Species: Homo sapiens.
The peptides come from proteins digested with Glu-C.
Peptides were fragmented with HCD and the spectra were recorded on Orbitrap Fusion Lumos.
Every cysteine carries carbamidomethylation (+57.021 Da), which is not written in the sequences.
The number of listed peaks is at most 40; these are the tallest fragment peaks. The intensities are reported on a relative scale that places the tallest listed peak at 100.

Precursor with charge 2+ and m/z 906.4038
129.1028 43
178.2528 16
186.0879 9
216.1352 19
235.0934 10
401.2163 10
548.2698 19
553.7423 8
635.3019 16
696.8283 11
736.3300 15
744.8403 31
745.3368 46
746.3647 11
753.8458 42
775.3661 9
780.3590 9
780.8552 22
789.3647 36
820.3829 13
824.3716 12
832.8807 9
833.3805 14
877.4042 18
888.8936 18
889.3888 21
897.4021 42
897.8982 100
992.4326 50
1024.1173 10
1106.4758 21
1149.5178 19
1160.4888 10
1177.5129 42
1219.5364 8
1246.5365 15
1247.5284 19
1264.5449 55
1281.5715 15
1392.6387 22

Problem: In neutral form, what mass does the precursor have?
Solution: The m/z less the proton mass (1.00728), all multiplied by 2, is 1810.793 Da.

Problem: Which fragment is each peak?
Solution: [(235.0934, "y2"), (548.2698, "y5"), (635.3019, "y6"), (820.3829, "y8"), (746.3647, "b7"), (877.4042, "b8"), (992.4326, "b9"), (1106.4758, "b10"), (553.7423, "b10²⁺"), (1177.5129, "b11"), (1264.5449, "b12"), (1392.6387, "b13"), (696.8283, "b13²⁺"), (753.8458, "b14²⁺"), (789.3647, "b15²⁺"), (832.8807, "b16²⁺"), (833.3805, "y16-H2O²⁺"), (1160.4888, "b11-NH3"), (1246.5365, "b12-H2O"), (1247.5284, "b12-NH3"), (744.8403, "b14-H2O²⁺"), (745.3368, "b14-NH3²⁺"), (780.3590, "b15-H2O²⁺"), (780.8552, "b15-NH3²⁺"), (824.3716, "b16-NH3²⁺"), (1149.5178, "a11"), (897.4021, "precursor-H2O²⁺"), (897.8982, "precursor-NH3²⁺"), (186.0879, "NA internal"), (216.1352, "SK internal"), (401.2163, "NASK internal")]

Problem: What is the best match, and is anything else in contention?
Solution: QSARMTAMDNASKNASE (99%)